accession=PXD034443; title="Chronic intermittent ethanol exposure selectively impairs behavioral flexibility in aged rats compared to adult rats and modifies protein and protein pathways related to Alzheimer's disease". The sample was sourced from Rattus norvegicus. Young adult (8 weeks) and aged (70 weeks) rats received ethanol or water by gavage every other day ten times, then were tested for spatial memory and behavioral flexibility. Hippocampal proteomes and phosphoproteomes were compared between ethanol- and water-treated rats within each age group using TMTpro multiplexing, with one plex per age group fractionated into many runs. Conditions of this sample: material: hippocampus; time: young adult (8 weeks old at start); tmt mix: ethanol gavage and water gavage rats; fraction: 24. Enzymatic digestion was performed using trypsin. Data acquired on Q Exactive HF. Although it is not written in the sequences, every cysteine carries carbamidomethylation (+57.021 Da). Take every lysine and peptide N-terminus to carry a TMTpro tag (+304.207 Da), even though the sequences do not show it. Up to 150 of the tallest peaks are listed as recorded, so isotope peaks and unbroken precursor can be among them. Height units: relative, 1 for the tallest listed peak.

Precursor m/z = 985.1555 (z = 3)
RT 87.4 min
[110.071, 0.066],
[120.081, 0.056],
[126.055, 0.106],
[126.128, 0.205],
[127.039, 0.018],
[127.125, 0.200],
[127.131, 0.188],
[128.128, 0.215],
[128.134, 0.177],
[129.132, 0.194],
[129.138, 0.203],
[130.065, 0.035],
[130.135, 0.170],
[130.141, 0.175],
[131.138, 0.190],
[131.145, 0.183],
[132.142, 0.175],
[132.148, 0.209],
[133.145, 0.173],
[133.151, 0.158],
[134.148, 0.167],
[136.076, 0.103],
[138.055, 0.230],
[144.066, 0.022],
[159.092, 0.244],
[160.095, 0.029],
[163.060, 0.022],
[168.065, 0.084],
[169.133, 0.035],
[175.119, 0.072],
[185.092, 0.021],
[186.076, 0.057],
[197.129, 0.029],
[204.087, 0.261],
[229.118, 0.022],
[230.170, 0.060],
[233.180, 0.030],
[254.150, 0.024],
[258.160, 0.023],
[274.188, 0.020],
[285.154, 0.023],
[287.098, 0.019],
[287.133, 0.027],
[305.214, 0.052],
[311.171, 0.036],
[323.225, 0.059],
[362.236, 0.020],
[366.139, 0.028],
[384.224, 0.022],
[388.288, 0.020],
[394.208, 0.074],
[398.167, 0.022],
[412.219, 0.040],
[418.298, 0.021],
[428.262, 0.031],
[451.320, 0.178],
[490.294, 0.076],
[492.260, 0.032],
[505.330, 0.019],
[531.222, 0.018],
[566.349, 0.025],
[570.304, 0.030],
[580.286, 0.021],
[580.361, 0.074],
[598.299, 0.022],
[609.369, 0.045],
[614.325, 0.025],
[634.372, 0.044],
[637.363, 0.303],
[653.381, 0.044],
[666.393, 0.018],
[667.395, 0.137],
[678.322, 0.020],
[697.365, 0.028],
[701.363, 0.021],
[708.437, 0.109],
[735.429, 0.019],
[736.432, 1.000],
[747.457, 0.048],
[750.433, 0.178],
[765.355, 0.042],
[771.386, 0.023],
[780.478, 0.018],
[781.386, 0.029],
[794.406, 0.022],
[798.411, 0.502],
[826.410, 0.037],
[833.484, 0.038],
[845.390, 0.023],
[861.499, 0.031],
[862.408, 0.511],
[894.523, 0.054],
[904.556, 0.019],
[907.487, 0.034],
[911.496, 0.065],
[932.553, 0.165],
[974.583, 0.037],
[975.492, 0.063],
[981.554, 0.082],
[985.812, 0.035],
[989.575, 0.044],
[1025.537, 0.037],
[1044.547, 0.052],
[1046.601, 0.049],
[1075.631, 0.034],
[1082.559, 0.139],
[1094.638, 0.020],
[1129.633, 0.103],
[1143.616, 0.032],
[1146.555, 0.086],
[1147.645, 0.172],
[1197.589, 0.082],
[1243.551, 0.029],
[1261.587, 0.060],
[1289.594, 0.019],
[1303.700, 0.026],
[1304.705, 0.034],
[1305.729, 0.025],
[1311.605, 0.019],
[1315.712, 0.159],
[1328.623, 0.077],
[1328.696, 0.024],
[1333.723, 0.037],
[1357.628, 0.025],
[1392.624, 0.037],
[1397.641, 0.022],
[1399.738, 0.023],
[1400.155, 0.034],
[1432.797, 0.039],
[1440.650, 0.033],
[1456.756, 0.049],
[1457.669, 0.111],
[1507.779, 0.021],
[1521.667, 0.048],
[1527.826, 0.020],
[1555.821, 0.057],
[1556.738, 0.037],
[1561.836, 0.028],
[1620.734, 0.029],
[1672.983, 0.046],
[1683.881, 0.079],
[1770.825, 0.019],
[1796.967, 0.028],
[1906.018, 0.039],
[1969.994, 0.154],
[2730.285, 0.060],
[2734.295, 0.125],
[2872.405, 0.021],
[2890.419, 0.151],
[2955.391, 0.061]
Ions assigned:
b(4)	736.432
y(8)	862.408
y(8)-CH4SO	798.411
b(3)	637.363
W immonium	159.092
reporter	128.128
reporter	132.148
reporter	126.128
reporter	129.138
reporter	127.125
reporter	129.132
reporter	131.138
reporter	127.131
reporter	131.145
reporter	128.134
reporter	132.142
reporter	130.141
reporter	133.145
b(9)	1147.645
reporter	130.135
reporter	134.148
b(6)	932.553
b(10)-H2O	1315.712
reporter	133.151
y(11)-CH4SO	1082.559
y(14)-CH4SO	1457.669
a(4)	708.437
b(9)-H2O	1129.633
y(11)	1146.555
y(12)-CH4SO	1197.589
y(13)-CH4SO	1328.623
b(2)	490.294
y(1)	175.119
y(9)-CH4SO	911.496
y(9)	975.492
y(12)	1261.587
F immonium	120.081
intact tag	305.214
b(8)	1046.601
y(14)	1521.667
a(3)	609.369
b(7)	989.575
y(7)	765.355
NLPS internal	412.219
b(11)	1432.797
b(5)	833.484
y(13)	1392.624
y(15)-CH4SO	1556.738
y(10)-CH4SO	1025.537
b(10)	1333.723
PVGG internal	311.171
VP-CO internal	169.133
y(4)	492.260
y(4)-CH4SO	428.262
y(15)	1620.734
W immonium+i	160.095
VP internal	197.129
b(12)	1561.836
a(10)	1305.729
y(6)-CH4SO	614.325
PVG internal	254.150
y(8)-NH3	845.390
GNL internal	285.154
PVGGTW internal	598.299
VE internal	229.118
PS internal	185.092
y(7)-CH4SO	701.363
y(6)	678.322
b(1)	362.236
y(2)	274.188
a(6)	904.556
DGN internal	287.098
Top candidate: GQFVPVGGTWVEMDGNLPSGEAM[+15.9949]VR [99%]
Modified residues: oxidation on M23; Precursor error: +0.4 ppm; Organism: Rattus norvegicus; Stretches of unproven order: G15-N16, G20-E21, A22-M23